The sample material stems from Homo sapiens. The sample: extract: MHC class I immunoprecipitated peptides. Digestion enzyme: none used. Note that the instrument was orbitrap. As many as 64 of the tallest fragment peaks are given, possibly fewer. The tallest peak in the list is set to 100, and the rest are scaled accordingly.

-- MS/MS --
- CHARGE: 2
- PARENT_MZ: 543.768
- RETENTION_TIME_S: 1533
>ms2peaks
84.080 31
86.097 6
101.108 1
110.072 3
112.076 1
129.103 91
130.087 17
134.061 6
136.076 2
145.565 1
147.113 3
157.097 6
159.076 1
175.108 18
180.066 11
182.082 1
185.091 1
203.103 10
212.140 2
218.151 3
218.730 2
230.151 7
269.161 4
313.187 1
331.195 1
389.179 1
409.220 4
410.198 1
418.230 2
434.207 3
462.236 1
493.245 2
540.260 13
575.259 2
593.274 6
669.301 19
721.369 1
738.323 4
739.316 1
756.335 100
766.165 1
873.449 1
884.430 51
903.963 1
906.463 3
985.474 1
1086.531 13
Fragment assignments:
  182.08 y1
  409.22 y3
  540.26 y4
  669.30 y5
  756.34 y6
  884.43 y7
  985.47 y8
  493.25 y8²⁺
  203.10 b2
  331.20 b3
  418.23 b4
  738.32 y6-H2O
  739.32 y6-NH3
  434.21 y7-NH3²⁺
  185.09 b2-H2O
  313.19 b3-H2O
  175.11 a2
  1086.53 p
  212.14 int TK-H2O
  230.15 int TK
  84.08 imm K-NH3
  101.11 imm K
  136.08 imm Y
What it could be:
- TTKSEMARY (99%)
Modified residues: none | Chemical formula: C45H75N13O16S | Explained intensity: 63% | Backbone bonds with an ion: 7 of 8 | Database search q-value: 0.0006 | Protein match: Neurofilament light polypeptide (NEFL, P07196) | Residues: 360-368 | Protein's organism: Homo sapiens | Stretches of unproven order: A7-R8